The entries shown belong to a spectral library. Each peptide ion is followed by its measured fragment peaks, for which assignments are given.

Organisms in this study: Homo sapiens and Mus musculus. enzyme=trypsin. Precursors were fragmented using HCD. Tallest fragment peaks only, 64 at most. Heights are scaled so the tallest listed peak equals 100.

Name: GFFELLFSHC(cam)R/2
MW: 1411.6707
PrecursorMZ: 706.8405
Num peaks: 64
101.071 3
102.055 6 imm. E
103.055 3
110.072 19 imm. H
120.081 100 imm. F
129.066 3
129.102 11
130.086 3
133.043 4 imm. C(cam)
136.076 16
143.118 4
147.113 4
159.092 3
175.119 10 y1
177.102 22 a2
183.149 3
185.165 3
187.107 3
195.088 6
199.181 3 int LL-28
201.123 4
204.134 4
205.097 16 b2
212.103 5
215.139 5 int EL-28
217.081 5
219.149 3
227.176 3 int LL
229.119 3
234.144 5
239.115 3
243.134 3 int EL
249.123 8 int FE-28
249.159 6
267.149 3
277.118 28 int FE
307.144 6
335.149 6 y2
352.165 13 b3
364.149 5
390.202 8 int FEL
440.262 4
444.282 4
453.213 5 a4
455.180 4 y3-17
472.206 6 y3
481.208 7 b4
530.233 3
542.219 3 y4-17
549.274 3
559.240 20 y4
629.307 4
689.278 4 y5-17
700.345 4
716.301 3
769.361 7
787.371 4
802.369 3 y6-17
819.392 32 y6
845.330 4
932.479 21 y7
1059.583 3
1061.521 12 y8
1208.590 5 y9
Certainty: 0.99